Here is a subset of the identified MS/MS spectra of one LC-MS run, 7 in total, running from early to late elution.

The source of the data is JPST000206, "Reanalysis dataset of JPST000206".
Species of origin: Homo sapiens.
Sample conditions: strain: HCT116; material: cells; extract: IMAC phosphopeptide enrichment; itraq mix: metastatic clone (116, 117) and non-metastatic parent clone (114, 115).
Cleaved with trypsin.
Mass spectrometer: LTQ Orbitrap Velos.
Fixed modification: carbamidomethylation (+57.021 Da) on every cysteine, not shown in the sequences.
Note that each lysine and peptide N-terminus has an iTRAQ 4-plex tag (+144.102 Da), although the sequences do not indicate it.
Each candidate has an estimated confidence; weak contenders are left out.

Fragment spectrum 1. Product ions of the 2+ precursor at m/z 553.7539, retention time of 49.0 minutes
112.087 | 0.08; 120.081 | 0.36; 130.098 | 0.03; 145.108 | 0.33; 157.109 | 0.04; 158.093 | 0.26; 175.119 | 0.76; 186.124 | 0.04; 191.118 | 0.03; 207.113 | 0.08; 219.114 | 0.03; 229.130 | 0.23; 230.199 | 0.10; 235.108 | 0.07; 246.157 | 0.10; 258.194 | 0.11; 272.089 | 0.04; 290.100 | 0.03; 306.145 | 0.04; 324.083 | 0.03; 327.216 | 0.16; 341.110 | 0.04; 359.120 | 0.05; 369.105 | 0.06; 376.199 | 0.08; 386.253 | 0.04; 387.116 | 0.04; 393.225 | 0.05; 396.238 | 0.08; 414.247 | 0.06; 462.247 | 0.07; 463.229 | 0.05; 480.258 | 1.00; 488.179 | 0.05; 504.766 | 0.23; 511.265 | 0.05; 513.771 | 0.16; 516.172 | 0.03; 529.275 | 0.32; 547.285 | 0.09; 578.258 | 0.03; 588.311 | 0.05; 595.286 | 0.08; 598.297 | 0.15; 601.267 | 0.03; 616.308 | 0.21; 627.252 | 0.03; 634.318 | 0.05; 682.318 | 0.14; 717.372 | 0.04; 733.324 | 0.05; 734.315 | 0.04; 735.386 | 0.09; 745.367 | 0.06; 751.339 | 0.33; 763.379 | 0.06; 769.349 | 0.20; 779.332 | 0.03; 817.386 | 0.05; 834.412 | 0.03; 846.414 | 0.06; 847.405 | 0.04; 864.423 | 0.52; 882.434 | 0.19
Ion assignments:
| m/z | ion |
|---|---|
| 480.258 | y4 |
| 175.119 | y1 |
| 120.081 | Imm-F |
| 751.339 | y7-98 |
| 145.108 | whole tag |
| 529.275 | b4-98 |
| 158.093 | y1-17 |
| 504.766 | parent-98^2+ |
| 229.130 | y2-17 |
| 616.308 | b5-98 |
| 327.216 | b2-98 |
| 682.318 | y6 |
| 258.194 | b1 |
| 230.199 | a1 |
| 246.157 | y2 |
| 207.113 | int. SF-28 |
| 112.087 | Imm-R-17 |
| 595.286 | y5 |
| 376.199 | y3-17 |
| 235.108 | int. SF |
| 462.247 | y4-18 |
| 763.379 | b6-98 |
| 414.247 | b3-98 |
| 393.225 | y3 |
| 463.229 | y4-17 |
| 272.089 | int. SDS-18 |
| 157.109 | y1-18 |
| 306.145 | int. SFA |
| 290.100 | int. SDS |
| 191.118 | int. FA-28 |
| 578.258 | y5-17 |
| 219.114 | int. FA |
| 834.412 | b7-98 |
| 627.252 | b4 |
Likeliest peptide: LS[Phospho]SDSFAR
Confidence: 99%
Other candidates: n/a
Formula: C41[13C]3H72N12[15N]O18P; Theoretical neutral mass: 1105.4927 Da; Error: +0.5 ppm; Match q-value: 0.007; Precursor neutral mass: 1105.493 Da; Residues whose order the peaks leave open: none

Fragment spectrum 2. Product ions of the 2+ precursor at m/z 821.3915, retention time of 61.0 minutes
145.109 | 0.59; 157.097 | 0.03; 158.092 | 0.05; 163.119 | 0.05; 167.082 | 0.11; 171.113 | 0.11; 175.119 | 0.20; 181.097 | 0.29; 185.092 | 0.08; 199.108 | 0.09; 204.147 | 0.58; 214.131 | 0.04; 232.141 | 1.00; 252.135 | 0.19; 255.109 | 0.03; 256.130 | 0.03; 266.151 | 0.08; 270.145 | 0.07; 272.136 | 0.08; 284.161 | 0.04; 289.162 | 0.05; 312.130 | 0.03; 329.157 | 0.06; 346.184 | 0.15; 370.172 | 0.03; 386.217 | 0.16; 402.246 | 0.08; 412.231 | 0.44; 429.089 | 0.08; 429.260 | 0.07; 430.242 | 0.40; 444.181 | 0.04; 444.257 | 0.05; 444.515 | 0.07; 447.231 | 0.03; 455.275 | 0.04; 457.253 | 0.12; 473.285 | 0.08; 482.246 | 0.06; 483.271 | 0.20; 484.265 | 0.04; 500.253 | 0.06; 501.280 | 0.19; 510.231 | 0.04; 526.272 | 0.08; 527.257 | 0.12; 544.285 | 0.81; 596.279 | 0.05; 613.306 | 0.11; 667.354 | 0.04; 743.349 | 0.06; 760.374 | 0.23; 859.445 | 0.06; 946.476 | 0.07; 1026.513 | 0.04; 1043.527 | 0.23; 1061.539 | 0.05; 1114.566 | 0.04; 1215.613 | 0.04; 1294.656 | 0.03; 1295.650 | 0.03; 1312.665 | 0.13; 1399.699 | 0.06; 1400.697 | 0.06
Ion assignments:
| m/z | ion |
|---|---|
| 232.141 | b1 |
| 544.285 | y5 |
| 145.109 | whole tag |
| 204.147 | a1 |
| 412.231 | b3-18 |
| 430.242 | b3 |
| 181.097 | int. PT-18 |
| 1043.527 | y10-98 |
| 760.374 | y7-98 |
| 175.119 | y1 |
| 483.271 | b4-18 |
| 501.280 | b4 |
| 252.135 | int. PTA-18 |
| 346.184 | y3 |
| 1312.665 | y13-98 |
| 527.257 | y5-17 |
| 167.082 | int. PS-18 |
| 171.113 | int. PT-28 |
| 613.306 | y6-98 |
| 199.108 | int. PT |
| 185.092 | int. PS |
| 526.272 | y5-18 |
| 473.285 | a4 |
| 402.246 | a3 |
| 266.151 | int. PSV-18 |
| 272.136 | y2-17 |
| 270.145 | int. PTA |
| 946.476 | y9-98 |
| 859.445 | y8-98 |
| 329.157 | y3-17 |
| 289.162 | y2 |
| 158.092 | y1-17 |
| 284.161 | int. PSV |
| 1114.566 | y11-98 |
| 1215.613 | y12-98 |
| 667.354 | b6-18 |
| 447.231 | y4 |
| 370.172 | int. PTGN |
| 256.130 | int. APS |
| 157.097 | int. PS-28 |
Likeliest peptide: SPTAPSVFS[Phospho]PTGNR
Confidence: 99%
Other candidates: n/a
Formula: C65[13C]3H109N19[15N]O25P; Theoretical neutral mass: 1640.7681 Da; Error: +0.2 ppm; Precursor neutral mass: 1640.768 Da; Residues whose order the peaks leave open: P2-T3, P5-S9

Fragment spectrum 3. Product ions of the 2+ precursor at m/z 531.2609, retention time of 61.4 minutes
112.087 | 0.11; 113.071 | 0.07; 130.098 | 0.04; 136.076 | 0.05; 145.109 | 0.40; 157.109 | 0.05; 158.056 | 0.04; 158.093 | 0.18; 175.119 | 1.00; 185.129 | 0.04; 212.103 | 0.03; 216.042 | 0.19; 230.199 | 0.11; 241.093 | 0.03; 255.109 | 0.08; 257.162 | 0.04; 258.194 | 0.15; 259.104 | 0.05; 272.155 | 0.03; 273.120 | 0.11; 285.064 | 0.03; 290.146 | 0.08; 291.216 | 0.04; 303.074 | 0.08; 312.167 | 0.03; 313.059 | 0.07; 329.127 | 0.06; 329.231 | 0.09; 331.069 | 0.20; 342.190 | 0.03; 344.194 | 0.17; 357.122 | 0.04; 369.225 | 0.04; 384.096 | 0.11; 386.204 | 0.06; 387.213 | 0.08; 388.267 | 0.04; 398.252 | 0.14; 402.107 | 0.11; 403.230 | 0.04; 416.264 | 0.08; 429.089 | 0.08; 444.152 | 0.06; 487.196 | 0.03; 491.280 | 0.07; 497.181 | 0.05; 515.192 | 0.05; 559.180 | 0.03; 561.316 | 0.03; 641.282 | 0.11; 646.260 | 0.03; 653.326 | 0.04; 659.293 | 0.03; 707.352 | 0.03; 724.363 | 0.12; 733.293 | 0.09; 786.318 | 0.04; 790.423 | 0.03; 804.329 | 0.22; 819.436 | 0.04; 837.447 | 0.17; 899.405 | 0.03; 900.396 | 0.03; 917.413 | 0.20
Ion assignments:
| m/z | ion |
|---|---|
| 175.119 | y1 |
| 145.109 | whole tag |
| 804.329 | y6 |
| 331.069 | int. SY[Phospho] |
| 216.042 | Imm-Y(ph) |
| 158.093 | y1-17 |
| 258.194 | b1 |
| 398.252 | b3-18 |
| 402.107 | int. ASY[Phospho] |
| 384.096 | int. ASY[Phospho]-18 |
| 641.282 | b4-18 |
| 273.120 | y2-17 |
| 112.087 | Imm-R-17 |
| 230.199 | a1 |
| 329.231 | b2 |
| 733.293 | y5 |
| 303.074 | int. SY[Phospho]-28 |
| 416.264 | b3 |
| 290.146 | y2 |
| 313.059 | int. SY[Phospho]-18 |
| 386.204 | y3-17 |
| 444.152 | int. SY[Phospho]L |
| 329.127 | int. Y[Phospho]L-28 |
| 515.192 | int. ASY[Phospho]L |
| 157.109 | y1-18 |
| 136.076 | Imm-Y |
| 786.318 | y6-18 |
| 357.122 | int. Y[Phospho]L |
| 403.230 | y3 |
| 388.267 | a3 |
| 559.180 | int. SY[Phospho]LD |
| 659.293 | b4 |
| 646.260 | y4 |
Likeliest peptide: LASY[Phospho]LDR
Confidence: 99%
Other candidates: n/a
Formula: C41[13C]3H73N11[15N]O16P; Theoretical neutral mass: 1060.5076 Da; Error: -0.3 ppm; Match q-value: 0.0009; Precursor neutral mass: 1060.507 Da; Residues whose order the peaks leave open: none

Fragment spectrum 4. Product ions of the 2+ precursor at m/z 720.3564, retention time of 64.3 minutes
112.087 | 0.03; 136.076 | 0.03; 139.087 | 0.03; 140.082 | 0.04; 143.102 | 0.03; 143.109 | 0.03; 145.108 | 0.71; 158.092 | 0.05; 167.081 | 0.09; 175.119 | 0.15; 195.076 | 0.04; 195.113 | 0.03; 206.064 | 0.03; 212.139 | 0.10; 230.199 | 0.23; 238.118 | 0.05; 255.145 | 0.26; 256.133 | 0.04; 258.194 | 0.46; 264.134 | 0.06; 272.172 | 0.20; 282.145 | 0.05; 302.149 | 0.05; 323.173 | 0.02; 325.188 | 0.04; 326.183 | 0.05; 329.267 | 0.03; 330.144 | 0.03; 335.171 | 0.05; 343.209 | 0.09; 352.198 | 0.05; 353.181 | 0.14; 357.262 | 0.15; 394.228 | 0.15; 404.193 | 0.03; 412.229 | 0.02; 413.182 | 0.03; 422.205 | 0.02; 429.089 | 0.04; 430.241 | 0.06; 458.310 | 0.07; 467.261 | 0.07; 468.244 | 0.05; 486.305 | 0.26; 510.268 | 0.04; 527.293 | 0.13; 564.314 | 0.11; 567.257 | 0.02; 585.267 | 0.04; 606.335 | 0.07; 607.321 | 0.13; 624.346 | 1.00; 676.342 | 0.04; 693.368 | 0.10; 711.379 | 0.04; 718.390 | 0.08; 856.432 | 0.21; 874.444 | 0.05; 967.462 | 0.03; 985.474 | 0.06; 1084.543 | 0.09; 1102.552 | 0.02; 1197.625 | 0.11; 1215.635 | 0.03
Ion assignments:
| m/z | ion |
|---|---|
| 624.346 | y6 |
| 145.108 | whole tag |
| 258.194 | b1 |
| 255.145 | y2-17 |
| 486.305 | b3 |
| 230.199 | a1 |
| 856.432 | y8-98 |
| 272.172 | y2 |
| 175.119 | y1 |
| 357.262 | b2 |
| 353.181 | int. PPSA |
| 607.321 | y6-17 |
| 527.293 | y5 |
| 693.368 | y7-98 |
| 1084.543 | y10-98 |
| 343.209 | y3 |
| 718.390 | b5-98 |
| 606.335 | y6-18 |
| 458.310 | a3 |
| 985.474 | y9-98 |
| 430.241 | y4 |
| 264.134 | int. PPS-18 |
| 282.145 | int. PPS |
| 158.092 | y1-17 |
| 326.183 | y3-17 |
| 238.118 | int. PSA-18 |
| 510.268 | y5-17 |
| 256.133 | int. PSA |
| 329.267 | a2 |
| 136.076 | Imm-Y |
| 112.087 | Imm-R-17 |
| 195.113 | int. PP |
| 412.229 | y4-18 |
Likeliest peptide: IVEYS[Phospho]PPSAPR
Confidence: 99%
Other candidates: n/a
Formula: C59[13C]3H99N15[15N]O21P; Theoretical neutral mass: 1438.6979 Da; Error: +0.2 ppm; Precursor neutral mass: 1438.698 Da; Residues whose order the peaks leave open: Y4-S5

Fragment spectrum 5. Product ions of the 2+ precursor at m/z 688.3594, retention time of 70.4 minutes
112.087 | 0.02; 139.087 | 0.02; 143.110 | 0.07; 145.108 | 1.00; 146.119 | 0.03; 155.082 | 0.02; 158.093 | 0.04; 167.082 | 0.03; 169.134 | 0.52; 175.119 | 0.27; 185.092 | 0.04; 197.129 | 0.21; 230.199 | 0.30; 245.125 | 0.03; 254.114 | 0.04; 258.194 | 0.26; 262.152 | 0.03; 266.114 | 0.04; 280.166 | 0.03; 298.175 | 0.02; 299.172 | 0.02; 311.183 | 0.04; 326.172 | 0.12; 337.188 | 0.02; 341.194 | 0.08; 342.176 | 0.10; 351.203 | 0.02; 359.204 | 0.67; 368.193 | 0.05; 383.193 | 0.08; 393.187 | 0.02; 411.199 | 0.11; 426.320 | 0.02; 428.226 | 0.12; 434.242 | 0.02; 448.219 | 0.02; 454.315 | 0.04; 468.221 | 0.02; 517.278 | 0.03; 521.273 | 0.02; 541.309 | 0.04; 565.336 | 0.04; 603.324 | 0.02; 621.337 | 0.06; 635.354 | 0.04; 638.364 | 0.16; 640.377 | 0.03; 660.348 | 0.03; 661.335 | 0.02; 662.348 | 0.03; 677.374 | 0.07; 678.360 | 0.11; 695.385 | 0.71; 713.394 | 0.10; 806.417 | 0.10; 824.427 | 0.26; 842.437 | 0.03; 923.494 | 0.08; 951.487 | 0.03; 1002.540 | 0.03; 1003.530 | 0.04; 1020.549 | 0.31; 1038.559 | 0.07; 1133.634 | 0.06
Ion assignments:
| m/z | ion |
|---|---|
| 145.108 | whole tag |
| 695.385 | y7-98 |
| 359.204 | y3 |
| 169.134 | int. PV-28 |
| 1020.549 | y10-98 |
| 230.199 | a1 |
| 175.119 | y1 |
| 824.427 | y8-98 |
| 258.194 | b1 |
| 197.129 | int. PV |
| 638.364 | y6-98 |
| 428.226 | y4-98 |
| 326.172 | int. PVE |
| 342.176 | y3-17 |
| 383.193 | int. PVEG |
| 341.194 | y3-18 |
| 923.494 | y9-98 |
| 541.309 | y5-98 |
| 454.315 | b3 |
| 158.093 | y1-17 |
| 185.092 | int. PS |
| 167.082 | int. PS-18 |
| 262.152 | y2 |
| 245.125 | y2-17 |
| 640.377 | b5 |
| 155.082 | int. GP |
| 112.087 | Imm-R-17 |
| 426.320 | a3 |
Likeliest peptide: IPVEGPLS[Phospho]PSR
Confidence: 99%
Other candidates: n/a
Formula: C55[13C]3H99N15[15N]O20P; Theoretical neutral mass: 1374.7030 Da; Error: +0.9 ppm; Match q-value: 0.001; Precursor neutral mass: 1374.704 Da; Residues whose order the peaks leave open: P2-V3, E4-G5, P6-S8

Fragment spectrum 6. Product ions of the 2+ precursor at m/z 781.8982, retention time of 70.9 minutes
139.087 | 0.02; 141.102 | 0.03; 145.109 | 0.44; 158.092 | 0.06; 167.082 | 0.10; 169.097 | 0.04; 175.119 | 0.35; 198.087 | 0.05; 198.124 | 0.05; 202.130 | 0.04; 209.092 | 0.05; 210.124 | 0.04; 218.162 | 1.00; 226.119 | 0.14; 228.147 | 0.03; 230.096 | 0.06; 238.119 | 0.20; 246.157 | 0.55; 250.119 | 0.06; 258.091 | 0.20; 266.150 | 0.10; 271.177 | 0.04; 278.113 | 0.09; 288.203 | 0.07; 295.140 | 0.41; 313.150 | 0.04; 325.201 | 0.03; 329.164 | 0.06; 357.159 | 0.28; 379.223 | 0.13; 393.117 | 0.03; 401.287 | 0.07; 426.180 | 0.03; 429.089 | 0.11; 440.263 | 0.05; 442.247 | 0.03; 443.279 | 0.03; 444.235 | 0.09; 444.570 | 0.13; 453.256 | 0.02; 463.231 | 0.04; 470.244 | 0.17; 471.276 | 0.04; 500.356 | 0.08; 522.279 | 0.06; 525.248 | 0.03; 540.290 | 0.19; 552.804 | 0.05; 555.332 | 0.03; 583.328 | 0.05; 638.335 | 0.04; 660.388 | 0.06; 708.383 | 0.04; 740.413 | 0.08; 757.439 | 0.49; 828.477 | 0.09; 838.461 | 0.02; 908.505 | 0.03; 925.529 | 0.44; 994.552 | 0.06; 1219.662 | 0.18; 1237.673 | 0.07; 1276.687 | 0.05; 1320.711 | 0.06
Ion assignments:
| m/z | ion |
|---|---|
| 218.162 | a1 |
| 246.157 | b1 |
| 757.439 | y6 |
| 145.109 | whole tag |
| 925.529 | y8 |
| 175.119 | y1 |
| 357.159 | int. PCV |
| 258.091 | int. PC |
| 540.290 | b4-98 |
| 1219.662 | y11-98 |
| 470.244 | int. PCVL |
| 226.119 | int. PQ |
| 379.223 | y6^2+ |
| 266.150 | int. PAP |
| 828.477 | y7 |
| 740.413 | y6-17 |
| 500.356 | y4 |
| 288.203 | y2 |
| 401.287 | y3 |
| 660.388 | y5 |
| 994.552 | y9-98 |
| 230.096 | int. PC-28 |
| 158.092 | y1-17 |
| 583.328 | int. PCVLL |
| 198.124 | int. PQ-28 |
| 271.177 | y2-17 |
| 638.335 | int. PAPCVL |
| 708.383 | b6-98 |
| 169.097 | int. PA |
| 443.279 | a3 |
| 393.117 | int. PQS[Phospho] |
| 908.505 | y8-17 |
| 426.180 | int. PAPC |
| 525.248 | int. PAPCV |
| 325.201 | b2-18 |
| 141.102 | int. PA-28 |
| 453.256 | b3-18 |
Likeliest peptide: TPQS[Phospho]PAPCVLLR
Confidence: 99%
Other candidates: n/a
Formula: C62[13C]3H112N18[15N]O21PS; Theoretical neutral mass: 1561.7810 Da; Error: +0.6 ppm; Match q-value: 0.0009; Precursor neutral mass: 1561.782 Da; Residues whose order the peaks leave open: P2-S4

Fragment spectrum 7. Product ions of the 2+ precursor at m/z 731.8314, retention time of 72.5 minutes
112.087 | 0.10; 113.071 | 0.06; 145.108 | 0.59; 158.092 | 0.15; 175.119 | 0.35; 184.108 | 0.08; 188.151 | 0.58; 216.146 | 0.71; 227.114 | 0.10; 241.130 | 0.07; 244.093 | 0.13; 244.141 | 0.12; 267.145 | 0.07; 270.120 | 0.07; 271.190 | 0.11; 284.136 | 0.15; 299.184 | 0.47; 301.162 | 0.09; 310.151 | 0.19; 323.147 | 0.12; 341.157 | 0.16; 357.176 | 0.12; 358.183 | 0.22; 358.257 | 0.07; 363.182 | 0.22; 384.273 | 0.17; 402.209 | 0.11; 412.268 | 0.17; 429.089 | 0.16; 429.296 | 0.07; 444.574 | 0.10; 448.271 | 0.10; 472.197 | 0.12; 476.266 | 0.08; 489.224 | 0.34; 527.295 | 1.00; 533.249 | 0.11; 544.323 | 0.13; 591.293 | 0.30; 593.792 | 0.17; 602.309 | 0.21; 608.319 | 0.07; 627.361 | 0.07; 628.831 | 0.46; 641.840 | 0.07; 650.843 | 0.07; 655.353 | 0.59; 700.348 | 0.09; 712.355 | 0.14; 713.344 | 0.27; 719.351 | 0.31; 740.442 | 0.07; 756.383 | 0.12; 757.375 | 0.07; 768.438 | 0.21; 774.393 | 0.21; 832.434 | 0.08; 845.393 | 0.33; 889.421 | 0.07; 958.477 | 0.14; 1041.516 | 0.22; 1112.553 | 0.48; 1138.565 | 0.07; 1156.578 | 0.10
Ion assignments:
| m/z | ion |
|---|---|
| 527.295 | b4-64 |
| 216.146 | b1 |
| 655.353 | b5-64 |
| 145.108 | whole tag |
| 188.151 | a1 |
| 299.184 | b2-64 |
| 175.119 | y1 |
| 719.351 | b5 |
| 591.293 | b4 |
| 363.182 | b2 |
| 768.438 | b6-64 |
| 774.393 | y7-98 |
| 412.268 | b3-64 |
| 158.092 | y1-17 |
| 357.176 | int. LDQ |
| 244.141 | y2-98 |
| 402.209 | y4-98 |
| 533.249 | y5-98 |
| 112.087 | Imm-R-17 |
| 448.271 | a3 |
| 476.266 | b3 |
| 832.434 | b6 |
| 889.421 | y8-98 |
Likeliest peptide: AM[Oxidation]LDQLMGTS[Phospho]R
Confidence: 90%
Other candidates: AM[Oxidation]LDQLMGT[Phospho]SR (5%)
Localization is not certain.
Formula: C53[13C]3H100N16[15N]O22PS2; Theoretical neutral mass: 1461.6479 Da; Error: +0.2 ppm; Precursor neutral mass: 1461.648 Da; Residues whose order the peaks leave open: M7-S10